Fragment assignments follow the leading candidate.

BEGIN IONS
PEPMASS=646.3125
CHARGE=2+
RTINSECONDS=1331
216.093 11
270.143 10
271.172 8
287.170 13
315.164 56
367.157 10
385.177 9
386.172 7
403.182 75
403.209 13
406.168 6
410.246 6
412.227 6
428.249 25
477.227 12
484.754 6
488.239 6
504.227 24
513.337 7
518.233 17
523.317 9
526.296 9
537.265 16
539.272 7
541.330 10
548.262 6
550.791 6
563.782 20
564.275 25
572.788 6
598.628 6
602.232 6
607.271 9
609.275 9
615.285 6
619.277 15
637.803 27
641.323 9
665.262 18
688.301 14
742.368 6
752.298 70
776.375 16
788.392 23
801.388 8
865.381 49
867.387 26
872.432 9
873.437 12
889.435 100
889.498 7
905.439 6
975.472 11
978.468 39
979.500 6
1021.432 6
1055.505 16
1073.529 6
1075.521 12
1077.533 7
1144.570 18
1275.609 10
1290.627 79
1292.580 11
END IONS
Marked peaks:
403.18: y4
504.23: y5 +T
1021.43: y10
271.17: b3 +KAA
526.30: b6 +PAS
641.32: b7 +D
788.39: b8 +F
889.44: b9 +T
1073.53: b11 +PS
537.27: b11²⁺
1144.57: b12 +A
572.79: b12²⁺
385.18: y4-H2O
872.43: b9-NH3
484.75: b10-H2O²⁺
1055.51: b11-H2O
563.78: b12-H2O²⁺
564.28: b12-NH3²⁺
637.80: precursor-NH3²⁺
Best hit: KAAPASDFTPSAE
Confidence: very high, 99%
Modifications: none
Chemical formula: C56H86N14O21
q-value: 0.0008
Measured neutral mass: 1290.610 Da

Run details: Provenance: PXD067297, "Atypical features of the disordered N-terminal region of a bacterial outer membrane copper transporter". The origin of the sample is Caulobacter vibrioides NA1000. Experimental condition: strain: NA1000; medium: PYE. Proteins were cut into peptides with trypsin. Tandem mass spectra were obtained on timsTOF Pro.